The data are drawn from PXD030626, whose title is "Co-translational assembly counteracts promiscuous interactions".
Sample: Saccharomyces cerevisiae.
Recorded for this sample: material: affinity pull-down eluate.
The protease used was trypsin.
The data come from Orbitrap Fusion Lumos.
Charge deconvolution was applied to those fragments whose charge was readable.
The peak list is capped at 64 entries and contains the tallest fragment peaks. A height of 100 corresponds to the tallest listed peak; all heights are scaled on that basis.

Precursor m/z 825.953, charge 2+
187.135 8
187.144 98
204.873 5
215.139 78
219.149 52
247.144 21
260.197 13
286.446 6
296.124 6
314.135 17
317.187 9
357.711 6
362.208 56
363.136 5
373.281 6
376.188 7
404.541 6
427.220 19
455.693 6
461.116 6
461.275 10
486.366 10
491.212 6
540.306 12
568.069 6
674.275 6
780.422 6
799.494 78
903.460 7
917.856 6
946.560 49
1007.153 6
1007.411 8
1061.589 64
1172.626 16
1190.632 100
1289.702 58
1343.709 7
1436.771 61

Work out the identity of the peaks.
[(1190.632, "y10"), (187.144, "a2"), (215.139, "b2"), (799.494, "y7"), (1061.589, "y9"), (1436.771, "y12"), (1289.702, "y11"), (362.208, "b3"), (219.149, "int. FV-CO"), (946.560, "y8"), (247.144, "int. FV"), (427.220, "int. PTDL"), (314.135, "int. PTD"), (1172.626, "y10-H2O"), (260.197, "y2"), (540.306, "int. PTDLI"), (486.366, "y4"), (461.275, "b4"), (376.188, "int. FVE"), (491.212, "int. FVED"), (373.281, "y3"), (296.124, "int. PTD-H2O")]

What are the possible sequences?
1) TIFVEDFPTDLILK (confidence 0.99)

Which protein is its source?
DASH complex subunit SPC34 (SPC34, P36131), residues 199 to 212.

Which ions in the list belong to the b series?
b2, b3 and b4.

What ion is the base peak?
m/z 1190.632 is y10: the last 10 residues (EDFPTDLILK), charge 1+.